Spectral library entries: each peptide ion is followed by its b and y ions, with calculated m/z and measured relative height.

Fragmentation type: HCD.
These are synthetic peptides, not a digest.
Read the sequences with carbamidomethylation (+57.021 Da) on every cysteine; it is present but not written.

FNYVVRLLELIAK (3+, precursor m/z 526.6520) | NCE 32
	147.113 (rel. int. 18.0) <y1>
	218.150 (rel. int. 31.0) <y2>
	262.119 (rel. int. 35.0) <b2>
	331.234 (rel. int. 7.0) <y3>
	390.214 (rel. int. 2.0) <b6++>
	425.182 (rel. int. 2.0) <b3>
	444.318 (rel. int. 8.0) <y4>
	478.319 (rel. int. 7.0) <y8++>
	527.853 (rel. int. 51.0) <y9++>
	573.361 (rel. int. 8.0) <y5>
	577.387 (rel. int. 38.0) <y10++>
	658.919 (rel. int. 100.0) <y11++>
	715.940 (rel. int. 65.0) <y12++>

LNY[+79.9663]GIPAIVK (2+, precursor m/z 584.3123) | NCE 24
	147.113 (rel. int. 13.0) <y1>
	228.134 (rel. int. 28.0) <b2>
	246.181 (rel. int. 20.0) <y2>
	359.265 (rel. int. 6.0) <y3>
	430.302 (rel. int. 4.0) <y4>
	471.164 (rel. int. 24.0) <b3>
	527.355 (rel. int. 100.0) <y5>
	527.770 (rel. int. 70.0) <y9++>
	528.185 (rel. int. 23.0) <b4>
	640.439 (rel. int. 5.0) <y6>
	641.269 (rel. int. 38.0) <b5>
	697.461 (rel. int. 39.0) <y7>
	809.359 (rel. int. 10.0) <b7>
	922.443 (rel. int. 15.0) <b8>
	940.490 (rel. int. 65.0) <y8>
	1021.512 (rel. int. 7.0) <b9>
	1054.533 (rel. int. 17.0) <y9>

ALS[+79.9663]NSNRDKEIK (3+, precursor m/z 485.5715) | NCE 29
	147.113 (rel. int. 32.0) <y1>
	185.128 (rel. int. 36.0) <b2>
	260.197 (rel. int. 52.0) <y2>
	352.127 (rel. int. 6.0) <b3>
	389.239 (rel. int. 4.0) <y3>
	451.756 (rel. int. 6.0) <y7++>
	495.272 (rel. int. 20.0) <y8++>
	517.334 (rel. int. 15.0) <y4>
	552.294 (rel. int. 36.0) <y9++>
	598.259 (rel. int. 6.0) <b10++>
	635.793 (rel. int. 100.0) <y10++>
	692.335 (rel. int. 6.0) <y11++>

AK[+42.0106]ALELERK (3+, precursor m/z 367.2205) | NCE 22
	147.113 (rel. int. 1.0) <y1>
	152.111 (rel. int. 4.0) <y2++>
	242.150 (rel. int. 19.0) <b2>
	273.174 (rel. int. 14.0) <y4++>
	303.214 (rel. int. 4.0) <y2>
	313.187 (rel. int. 9.0) <b3>
	337.695 (rel. int. 5.0) <y5++>
	394.237 (rel. int. 12.0) <y6++>
	426.271 (rel. int. 6.0) <b4>
	429.756 (rel. int. 100.0) <y7++>
	432.257 (rel. int. 11.0) <y3>
	514.809 (rel. int. 45.0) <y8++>
	545.341 (rel. int. 13.0) <y4>
	555.314 (rel. int. 5.0) <b5>
	674.383 (rel. int. 15.0) <y5>
	787.467 (rel. int. 4.0) <y6>

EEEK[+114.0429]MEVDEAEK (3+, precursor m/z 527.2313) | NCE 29
	147.113 (rel. int. 16.0) <y1>
	259.092 (rel. int. 6.0) <b2>
	276.155 (rel. int. 9.0) <y2>
	296.135 (rel. int. 5.0) <y5++>
	345.669 (rel. int. 3.0) <y6++>
	347.193 (rel. int. 25.0) <y3>
	476.235 (rel. int. 28.0) <y4>
	591.262 (rel. int. 100.0) <y5>
	596.779 (rel. int. 8.0) <y9++>
	690.330 (rel. int. 84.0) <y6>
	819.373 (rel. int. 49.0) <y7>
	890.356 (rel. int. 4.0) <b6>
	950.414 (rel. int. 16.0) <y8>

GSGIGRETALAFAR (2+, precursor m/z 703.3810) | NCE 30
	145.061 (rel. int. 3.0) <b2>
	175.119 (rel. int. 100.0) <y1>
	202.082 (rel. int. 3.0) <b3>
	246.156 (rel. int. 11.0) <y2>
	315.166 (rel. int. 10.0) <b4>
	393.224 (rel. int. 14.0) <y3>
	415.212 (rel. int. 3.0) <b9++>
	464.262 (rel. int. 22.0) <y4>
	471.754 (rel. int. 6.0) <b10++>
	507.272 (rel. int. 13.0) <b11++>
	517.791 (rel. int. 4.0) <y9++>
	528.289 (rel. int. 18.0) <b6>
	546.301 (rel. int. 10.0) <y10++>
	577.346 (rel. int. 12.0) <y5>
	580.807 (rel. int. 7.0) <b12++>
	602.844 (rel. int. 4.0) <y11++>
	616.325 (rel. int. 3.0) <b13++>
	631.354 (rel. int. 12.0) <y12++>
	648.383 (rel. int. 21.0) <y6>
	657.331 (rel. int. 10.0) <b7>
	674.870 (rel. int. 10.0) <y13++>
	749.430 (rel. int. 40.0) <y7>
	758.379 (rel. int. 5.0) <b8>
	829.416 (rel. int. 14.0) <b9>
	878.473 (rel. int. 39.0) <y8>
	942.500 (rel. int. 23.0) <b10>
	1013.537 (rel. int. 42.0) <b11>
	1160.606 (rel. int. 22.0) <b12>
	1204.680 (rel. int. 9.0) <y11>
	1231.643 (rel. int. 40.0) <b13>

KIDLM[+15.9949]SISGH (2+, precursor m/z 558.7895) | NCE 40
	156.077 (rel. int. 100.0) <y1>
	213.098 (rel. int. 41.0) <y2>
	242.186 (rel. int. 5.0) <b2>
	300.130 (rel. int. 56.0) <y3>
	309.170 (rel. int. 1.0) <b5++>
	357.213 (rel. int. 9.0) <b3>
	413.214 (rel. int. 12.0) <y4>
	470.297 (rel. int. 2.0) <b4>
	500.246 (rel. int. 18.0) <y5>
	647.282 (rel. int. 5.0) <y6>
	704.365 (rel. int. 2.0) <b6>
	760.366 (rel. int. 3.0) <y7>
	875.393 (rel. int. 7.0) <y8>
	988.477 (rel. int. 2.0) <y9>

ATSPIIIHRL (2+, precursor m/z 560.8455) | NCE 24
	173.092 (rel. int. 6.0) <b2>
	260.124 (rel. int. 1.0) <b3>
	288.203 (rel. int. 8.0) <y2>
	357.177 (rel. int. 1.0) <b4>
	382.761 (rel. int. 3.0) <y6++>
	425.262 (rel. int. 16.0) <y3>
	431.287 (rel. int. 100.0) <y7++>
	470.261 (rel. int. 5.0) <b5>
	474.803 (rel. int. 82.0) <y8++>
	495.298 (rel. int. 7.0) <b9++>
	525.327 (rel. int. 9.0) <y9++>
	538.346 (rel. int. 27.0) <y4>
	583.345 (rel. int. 5.0) <b6>
	651.430 (rel. int. 24.0) <y5>
	696.429 (rel. int. 2.0) <b7>
	764.514 (rel. int. 8.0) <y6>
	833.488 (rel. int. 3.0) <b8>
	861.567 (rel. int. 31.0) <y7>
	948.599 (rel. int. 13.0) <y8>

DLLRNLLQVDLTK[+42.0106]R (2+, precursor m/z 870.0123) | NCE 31
	175.119 (rel. int. 17.0) <y1>
	229.118 (rel. int. 6.0) <b2>
	345.224 (rel. int. 1.0) <y2>
	446.272 (rel. int. 3.0) <y3>
	498.303 (rel. int. 6.0) <b4>
	559.356 (rel. int. 57.0) <y4>
	590.838 (rel. int. 1.0) <b10++>
	612.346 (rel. int. 2.0) <b5>
	674.383 (rel. int. 7.0) <y5>
	699.415 (rel. int. 2.0) <y11++>
	725.430 (rel. int. 4.0) <b6>
	755.957 (rel. int. 5.0) <y12++>
	773.452 (rel. int. 7.0) <y6>
	812.499 (rel. int. 100.0) <y13++>
	838.515 (rel. int. 5.0) <b7>
	901.510 (rel. int. 11.0) <y7>
	966.573 (rel. int. 4.0) <b8>
	1014.594 (rel. int. 12.0) <y8>
	1065.641 (rel. int. 9.0) <b9>
	1127.678 (rel. int. 5.0) <y9>
	1180.668 (rel. int. 49.0) <b10>
	1241.721 (rel. int. 11.0) <y10>
	1293.753 (rel. int. 5.0) <b11>
	1394.800 (rel. int. 3.0) <b12>
	1564.906 (rel. int. 6.0) <b13>

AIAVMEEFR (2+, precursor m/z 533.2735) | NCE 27
	175.119 (rel. int. 3.0) <y1>
	185.128 (rel. int. 43.0) <b2>
	256.166 (rel. int. 33.0) <b3>
	322.187 (rel. int. 5.0) <y2>
	355.234 (rel. int. 5.0) <b4>
	356.160 (rel. int. 4.0) <y5++>
	405.694 (rel. int. 1.0) <y6++>
	451.230 (rel. int. 5.0) <y3>
	580.273 (rel. int. 17.0) <y4>
	711.313 (rel. int. 63.0) <y5>
	810.381 (rel. int. 34.0) <y6>
	881.419 (rel. int. 100.0) <y7>

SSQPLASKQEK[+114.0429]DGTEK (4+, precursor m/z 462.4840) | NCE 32
	147.113 (rel. int. 55.0) <y1>
	175.071 (rel. int. 22.0) <b2>
	276.155 (rel. int. 10.0) <y2>
	303.130 (rel. int. 10.0) <b3>
	400.183 (rel. int. 26.0) <b4>
	434.225 (rel. int. 42.0) <y4>
	515.602 (rel. int. 28.0) <y13+++>
	549.251 (rel. int. 24.0) <y5>
	588.796 (rel. int. 26.0) <y9++>
	632.312 (rel. int. 61.0) <y10++>
	667.831 (rel. int. 100.0) <y11++>
	724.373 (rel. int. 37.0) <y12++>
	772.899 (rel. int. 28.0) <y13++>
	791.389 (rel. int. 18.0) <y6>
	920.432 (rel. int. 16.0) <y7>
	1048.491 (rel. int. 22.0) <y8>

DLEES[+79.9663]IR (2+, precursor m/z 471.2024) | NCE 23
	175.119 (rel. int. 11.0) <y1>
	229.118 (rel. int. 65.0) <b2>
	288.203 (rel. int. 10.0) <y2>
	357.147 (rel. int. 8.0) <y5++>
	358.161 (rel. int. 12.0) <b3>
	455.201 (rel. int. 13.0) <y3>
	584.244 (rel. int. 31.0) <y4>
	713.287 (rel. int. 100.0) <y5>

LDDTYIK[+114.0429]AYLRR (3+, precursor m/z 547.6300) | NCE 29
	175.119 (rel. int. 3.0) <y1>
	229.118 (rel. int. 10.0) <b2>
	344.145 (rel. int. 2.0) <b3>
	460.775 (rel. int. 3.0) <y6++>
	517.317 (rel. int. 8.0) <y7++>
	598.849 (rel. int. 16.0) <y8++>
	649.372 (rel. int. 22.0) <y9++>
	706.886 (rel. int. 81.0) <y10++>
	764.399 (rel. int. 100.0) <y11++>

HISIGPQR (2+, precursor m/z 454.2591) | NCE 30
	175.119 (rel. int. 5.0) <y1>
	251.150 (rel. int. 32.0) <b2>
	338.182 (rel. int. 3.0) <b3>
	400.230 (rel. int. 2.0) <y3>
	457.252 (rel. int. 8.0) <y4>
	508.288 (rel. int. 2.0) <b5>
	570.336 (rel. int. 7.0) <y5>
	657.368 (rel. int. 100.0) <y6>
	770.452 (rel. int. 31.0) <y7>